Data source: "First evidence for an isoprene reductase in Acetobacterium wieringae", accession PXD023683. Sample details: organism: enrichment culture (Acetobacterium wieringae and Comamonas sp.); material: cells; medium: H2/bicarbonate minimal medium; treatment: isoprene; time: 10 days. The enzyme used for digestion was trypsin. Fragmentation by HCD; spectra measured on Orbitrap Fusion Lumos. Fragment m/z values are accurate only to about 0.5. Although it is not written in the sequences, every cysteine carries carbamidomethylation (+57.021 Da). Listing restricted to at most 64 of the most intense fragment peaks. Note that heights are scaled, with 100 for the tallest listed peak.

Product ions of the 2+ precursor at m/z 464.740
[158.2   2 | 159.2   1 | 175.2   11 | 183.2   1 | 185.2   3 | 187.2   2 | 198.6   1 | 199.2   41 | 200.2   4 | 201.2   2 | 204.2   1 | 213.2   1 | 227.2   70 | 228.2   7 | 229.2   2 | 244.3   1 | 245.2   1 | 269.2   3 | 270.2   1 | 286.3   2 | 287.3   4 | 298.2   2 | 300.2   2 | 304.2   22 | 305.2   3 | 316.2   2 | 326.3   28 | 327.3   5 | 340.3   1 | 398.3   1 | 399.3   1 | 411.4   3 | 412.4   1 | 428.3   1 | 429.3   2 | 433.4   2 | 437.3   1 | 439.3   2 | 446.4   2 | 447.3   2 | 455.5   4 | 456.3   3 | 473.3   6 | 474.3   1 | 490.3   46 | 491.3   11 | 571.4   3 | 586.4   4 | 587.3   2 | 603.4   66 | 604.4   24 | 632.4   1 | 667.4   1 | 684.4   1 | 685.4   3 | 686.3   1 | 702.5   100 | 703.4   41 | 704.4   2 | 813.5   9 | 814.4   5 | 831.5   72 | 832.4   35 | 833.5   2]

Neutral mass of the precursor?
M = (m/z − 1.00728) × 2 = 927.465 Da.

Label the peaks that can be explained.
175.2 y1+ +R; 304.2 y2+ +E; 433.4 y3+ +E; 490.3 y4+ +G; 603.4 y5+ +I; 702.5 y6+ +V; 831.5 y7+ +E; 227.2 b2+ +PE; 326.3 b3+ +V; 439.3 b4+ +I; 287.3 y2-NH3+; 473.3 y4-NH3+; 586.4 y5-NH3+; 685.4 y6-NH3+; 813.5 y7-H2O+; 199.2 a2+; 411.4 a4+; 474.3 y4-NH3+ iso1; 491.3 y4+ iso1; 587.3 y5-NH3+ iso1; 604.4 y5+ iso1; 686.3 y6-NH3+ iso1; 703.4 y6+ iso1; 832.4 y7+ iso1

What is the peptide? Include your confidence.
PEVIGEER, 99%

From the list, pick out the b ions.
b2, b3 and b4.

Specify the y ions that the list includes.
y1, y2, y3, y4, y5, y6 and y7.